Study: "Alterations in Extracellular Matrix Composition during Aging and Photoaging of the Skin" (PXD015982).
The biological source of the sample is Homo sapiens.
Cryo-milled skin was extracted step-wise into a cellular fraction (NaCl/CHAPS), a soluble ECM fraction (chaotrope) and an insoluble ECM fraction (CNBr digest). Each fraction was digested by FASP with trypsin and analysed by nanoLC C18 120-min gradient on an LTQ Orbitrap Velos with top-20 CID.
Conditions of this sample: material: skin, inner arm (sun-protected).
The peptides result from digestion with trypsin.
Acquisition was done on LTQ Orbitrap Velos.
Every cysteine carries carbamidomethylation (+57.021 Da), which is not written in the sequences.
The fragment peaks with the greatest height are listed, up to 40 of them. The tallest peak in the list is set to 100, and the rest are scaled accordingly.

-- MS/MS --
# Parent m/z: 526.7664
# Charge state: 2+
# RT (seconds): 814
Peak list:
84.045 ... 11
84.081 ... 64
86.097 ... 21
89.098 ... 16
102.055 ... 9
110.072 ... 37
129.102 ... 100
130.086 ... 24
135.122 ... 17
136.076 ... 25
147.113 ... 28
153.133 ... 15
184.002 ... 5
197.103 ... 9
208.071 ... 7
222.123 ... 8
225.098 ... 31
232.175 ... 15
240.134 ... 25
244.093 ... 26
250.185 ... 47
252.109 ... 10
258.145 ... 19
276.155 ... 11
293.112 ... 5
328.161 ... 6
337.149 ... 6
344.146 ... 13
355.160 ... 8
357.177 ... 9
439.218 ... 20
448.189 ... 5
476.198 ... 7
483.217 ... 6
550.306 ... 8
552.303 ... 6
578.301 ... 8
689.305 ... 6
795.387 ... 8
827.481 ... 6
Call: EKDQIYEK [high, 99%]
Modified residues: none
Chemical formula: C46H73N11O17
Theoretical neutral mass: 1051.5186 Da
Mass error: -0.3 ppm
Explained intensity: 56%
Bonds covered: 5 of 7
Protein: Envoplakin (EVPL, Q92817)
Position in protein: 1648-1655
Ion assignments:
immonium E-H2O: 84.045
immonium K-NH3: 84.081
immonium L/I: 86.097
a1: 102.055
y1-H2O: 129.102
y1-NH3: 130.086
immonium Y: 136.076
y1: 147.113
b2-H2O: 240.134
b2: 258.145
y2: 276.155
b3-H2O: 355.160
internal DQI: 357.177
y3: 439.218
b4-H2O: 483.217
y4: 552.303
y6: 795.387